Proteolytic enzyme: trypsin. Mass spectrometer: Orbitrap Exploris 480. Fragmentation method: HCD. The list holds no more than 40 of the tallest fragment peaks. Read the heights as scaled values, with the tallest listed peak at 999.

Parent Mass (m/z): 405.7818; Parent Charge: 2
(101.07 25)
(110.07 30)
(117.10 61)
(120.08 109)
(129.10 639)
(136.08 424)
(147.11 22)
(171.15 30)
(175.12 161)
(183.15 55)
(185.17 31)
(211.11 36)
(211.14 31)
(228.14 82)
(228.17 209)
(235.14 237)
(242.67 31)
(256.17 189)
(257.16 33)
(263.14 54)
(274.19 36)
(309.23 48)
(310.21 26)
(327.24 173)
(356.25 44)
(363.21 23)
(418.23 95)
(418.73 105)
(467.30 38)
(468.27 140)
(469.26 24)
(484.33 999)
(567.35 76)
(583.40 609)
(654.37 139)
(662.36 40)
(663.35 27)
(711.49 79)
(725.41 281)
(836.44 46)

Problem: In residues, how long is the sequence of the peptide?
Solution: Residues: 7.

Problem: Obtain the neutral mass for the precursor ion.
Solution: Taking the proton mass 1.00728 off the m/z and then multiplying by 2 gives 809.549 Da.

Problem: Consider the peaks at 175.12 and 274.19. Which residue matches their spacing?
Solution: Gap: 99.07 | Match: valine (V) | Residue mass: 99.07

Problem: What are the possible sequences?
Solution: VKVPIVR
Assignment confidence: 98%

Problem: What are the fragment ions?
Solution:
ion	m/z
y4	484.33
y5	583.40
b2	228.17
b3	327.24
y1	175.12
y6	711.49
b3-H2O	309.23
y6^2+	356.25
y4-NH3	467.30
y2	274.19
y2-NH3	257.16
y4^2+	242.67
b2-NH3	211.14
b3-NH3	310.21